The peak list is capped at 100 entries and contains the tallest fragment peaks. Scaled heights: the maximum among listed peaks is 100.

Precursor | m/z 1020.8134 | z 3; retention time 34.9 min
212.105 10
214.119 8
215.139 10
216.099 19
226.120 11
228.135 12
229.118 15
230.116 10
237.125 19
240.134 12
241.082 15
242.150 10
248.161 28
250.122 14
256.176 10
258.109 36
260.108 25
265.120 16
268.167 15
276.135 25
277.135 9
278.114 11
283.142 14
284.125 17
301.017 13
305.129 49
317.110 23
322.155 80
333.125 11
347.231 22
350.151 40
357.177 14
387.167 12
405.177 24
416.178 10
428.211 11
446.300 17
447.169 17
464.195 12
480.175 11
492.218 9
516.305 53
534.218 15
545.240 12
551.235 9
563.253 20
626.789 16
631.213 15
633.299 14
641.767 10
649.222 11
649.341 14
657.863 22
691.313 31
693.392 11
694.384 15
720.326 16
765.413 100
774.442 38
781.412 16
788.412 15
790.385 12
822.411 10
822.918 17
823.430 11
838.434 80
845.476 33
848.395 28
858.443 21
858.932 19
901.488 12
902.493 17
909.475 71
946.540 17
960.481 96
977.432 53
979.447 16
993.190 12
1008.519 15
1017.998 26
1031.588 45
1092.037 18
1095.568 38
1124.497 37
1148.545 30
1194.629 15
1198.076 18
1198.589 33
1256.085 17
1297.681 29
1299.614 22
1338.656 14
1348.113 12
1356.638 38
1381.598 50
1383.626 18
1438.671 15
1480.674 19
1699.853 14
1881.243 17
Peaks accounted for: SGA internal (216.099) | GAP internal (226.120) | APA internal (240.134) | GFA internal (276.135) | PAD internal (284.125) | NSD internal (317.110) | a2 (322.155) | b2 (350.151) | NSDV internal (416.178) | b3-NH3 (447.169) | b3 (464.195) | YNSD internal (480.175) | y9++ (516.305) | b4 (551.235) | b5-NH3 (649.222) | y12-NH3++ (649.341) | y12++ (657.863) | y15++ (765.413) | y7-NH3 (788.412) | y16++ (822.918) | y17++ (858.443) | y8-NH3 (901.488) | y19++ (960.481) | y20++ (1017.998) | y9 (1031.588) | y22++ (1148.545) | y23++ (1198.076) | y12-NH3 (1297.681)
Putative IDs:
1. WYNSDVNFDGFADSGAPADILGSRQTTR	90%
PTMs: none
Bonds covered: 12 of 27
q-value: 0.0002
Protein: Putative Vitamin B12 transporter BtuB (NITMOv2_1830, A0A0K2GBC1)
Location: 254-281
Protein's organism: Nitrospira moscoviensis
Neutral mass: 3059.418 Da
Residues whose order the peaks leave open: W1-Y2, N7-F8, G10-F11, S14-A16, P17-D19, I20-R28

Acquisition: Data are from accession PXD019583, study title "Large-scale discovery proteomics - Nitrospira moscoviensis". Taxonomy: Nitrospira moscoviensis. The sample: strain: M-1; genome: NZ_CP011801.1; material: cells; medium: NOB mineral salts medium with nitrite; setting: membrane bioreactor, steady state; extract: membrane protein fraction (DDM solubilised). Cleavage enzyme: trypsin. Tandem mass spectra were obtained on Q Exactive.